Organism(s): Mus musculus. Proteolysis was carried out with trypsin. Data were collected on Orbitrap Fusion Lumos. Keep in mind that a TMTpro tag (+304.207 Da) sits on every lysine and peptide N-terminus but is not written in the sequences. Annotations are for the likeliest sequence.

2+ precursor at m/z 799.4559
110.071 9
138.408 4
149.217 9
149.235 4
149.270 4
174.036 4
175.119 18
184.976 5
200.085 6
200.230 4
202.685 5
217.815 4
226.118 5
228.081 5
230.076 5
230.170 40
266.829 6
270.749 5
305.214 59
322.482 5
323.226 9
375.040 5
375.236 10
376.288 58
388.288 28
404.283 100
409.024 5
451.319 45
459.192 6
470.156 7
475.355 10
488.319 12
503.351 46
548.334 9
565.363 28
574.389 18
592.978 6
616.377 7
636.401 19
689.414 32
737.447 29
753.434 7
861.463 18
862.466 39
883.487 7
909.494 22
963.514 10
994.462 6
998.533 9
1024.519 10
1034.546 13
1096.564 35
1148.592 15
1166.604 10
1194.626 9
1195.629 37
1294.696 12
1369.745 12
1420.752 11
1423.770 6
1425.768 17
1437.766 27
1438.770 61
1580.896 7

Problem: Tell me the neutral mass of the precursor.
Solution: The value is 1596.897 Da, the product of (m/z − 1.00728) and 2.

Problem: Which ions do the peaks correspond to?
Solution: 305.214 [cleaved tag], 376.288 [a(1)], 404.283 [b(1)], 451.319 [y(1)], 475.355 [a(2)], 503.351 [b(2)], 548.334 [y(2)-NH3], 565.363 [y(2)], 574.389 [b(3)], 636.401 [y(3)], 689.414 [b(4)], 737.447 [y(4)], 861.463 [b(6)], 909.494 [y(6)], 1024.519 [y(7)], 1194.626 [y(9)]

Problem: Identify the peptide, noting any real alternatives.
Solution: VVAN[+0.9840]GDTANK [confident]

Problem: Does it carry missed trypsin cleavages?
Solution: No missed sites.

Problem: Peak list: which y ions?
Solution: y1, y2, y3, y4, y6, y7 and y9.

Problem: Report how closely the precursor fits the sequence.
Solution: Theoretical m/z = 799.4557, thus error = +0.3 ppm.

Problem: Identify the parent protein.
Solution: Methylthioribose-1-phosphate isomerase (Mri1, Q9CQT1), residues 250 to 259.